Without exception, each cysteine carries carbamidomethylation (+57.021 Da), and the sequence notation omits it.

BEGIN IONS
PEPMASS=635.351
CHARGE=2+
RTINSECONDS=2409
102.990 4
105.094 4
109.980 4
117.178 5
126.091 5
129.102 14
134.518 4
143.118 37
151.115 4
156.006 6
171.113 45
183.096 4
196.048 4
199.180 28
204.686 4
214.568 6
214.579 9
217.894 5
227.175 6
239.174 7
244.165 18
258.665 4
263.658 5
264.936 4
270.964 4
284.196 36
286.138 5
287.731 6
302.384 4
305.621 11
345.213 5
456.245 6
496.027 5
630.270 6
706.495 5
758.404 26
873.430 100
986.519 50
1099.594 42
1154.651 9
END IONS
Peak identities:
* 244.17 = y2 +PK
* 345.21 = y3 +T
* 758.40 = y6 +K(+42.01)DQ
* 873.43 = y7 +D
* 986.52 = y8 +I
* 1099.59 = y9 +L
* 171.11 = b2 +AV
* 284.20 = b3 +L
* 129.10 = y1-H2O
* 456.25 = y4-NH3
* 286.14 = y5-NH3++
* 143.12 = a2
* 199.18 = internal LI-CO
* 227.18 = internal LI
* 126.09 = imm(K(ac)-NH3)
Hits:
  AVLIDK(+42.01)DQTPK [90%]
Modifications: acetylation on K6
Theoretical neutral mass: 1268.6976 Da
Share of listed intensity explained: 76%
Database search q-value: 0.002
Organism: Mus musculus
Neutral mass: 1268.687 Da
Stretches of unproven order: A1-V2, K6-Q8, P10-K11

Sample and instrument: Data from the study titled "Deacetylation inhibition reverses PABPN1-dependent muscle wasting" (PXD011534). Sample source (organism): Mus musculus. Sample conditions: genotype: PABPN1 knockdown (shRNA); extract: acetyl-lysine peptide enrichment. The digest was prepared with trypsin. The spectra were recorded on Q Exactive.